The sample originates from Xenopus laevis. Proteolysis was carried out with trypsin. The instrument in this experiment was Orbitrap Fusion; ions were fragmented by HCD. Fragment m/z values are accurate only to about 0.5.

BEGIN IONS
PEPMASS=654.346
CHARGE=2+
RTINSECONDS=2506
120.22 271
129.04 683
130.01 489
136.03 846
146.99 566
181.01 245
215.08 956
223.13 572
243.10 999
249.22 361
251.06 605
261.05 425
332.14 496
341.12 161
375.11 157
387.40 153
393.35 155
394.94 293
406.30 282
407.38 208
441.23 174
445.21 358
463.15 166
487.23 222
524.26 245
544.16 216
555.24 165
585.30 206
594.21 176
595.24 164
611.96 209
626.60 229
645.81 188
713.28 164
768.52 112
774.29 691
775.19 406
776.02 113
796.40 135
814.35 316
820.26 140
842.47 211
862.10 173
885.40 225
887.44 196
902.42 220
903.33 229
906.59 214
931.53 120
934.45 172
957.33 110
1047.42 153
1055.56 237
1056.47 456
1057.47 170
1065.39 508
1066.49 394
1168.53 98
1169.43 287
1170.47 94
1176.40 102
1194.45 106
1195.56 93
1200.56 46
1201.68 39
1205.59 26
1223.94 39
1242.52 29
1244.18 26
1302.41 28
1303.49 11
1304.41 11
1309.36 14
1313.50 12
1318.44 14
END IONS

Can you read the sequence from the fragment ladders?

In neutral form, the 2+ precursor at m/z 654.346 has a mass of 1306.677 Da.

Start at 19.018 (water plus a proton) and follow the y series from the C-terminus:
y1 146.99: +127.97 = K/Q
y2 261.05: +114.06 = N
y3 332.14: +71.09 = A
y4 445.21: +113.07 = L/I
y5 544.16: +98.95 = V
y7 774.29: +230.13 = a gap consistent with D + D, or E + T, or M + V
y8 902.42: +128.13 = K/Q
y9 1065.39: +162.97 = Y
y10 1194.45: +129.06 = E
Last y ion to MH+: 113.23 = L/I

b series | from N-terminus | start H+ (1.007):
b2 243.10: +242.09 = a gap consistent with E + L/I, or K/Q + N
b(n) 1047.42: +804.32 = an open gap
Last b ion to whole peptide (MH+, less water): 242.25 = a gap consistent with E + L/I, or K/Q + N

These steps get as far as LEY(K/Q)[230.13]VLAN(K/Q), leaving the gaps open. L stands for leucine or isoleucine, which have the same mass.

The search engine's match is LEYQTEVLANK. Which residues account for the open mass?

TE weighs 230.090, for the gap of 230.13.
Whole peptide: calculated 1306.677 Da, measured 1306.677.

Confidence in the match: secure, 99%
Peak annotations:
ion	m/z
y1-18	129.04
imm(Y)	136.03
y1	146.99
a2	215.08
b2	243.10
y2	261.05
y3	332.14
y4	445.21
y5	544.16
y7	774.29
y7 M+1	775.19
y8-17	885.40
y8	902.42
b9	1047.42
y9	1065.39
y9 M+1	1066.49
y10	1194.45
y10 M+1	1195.56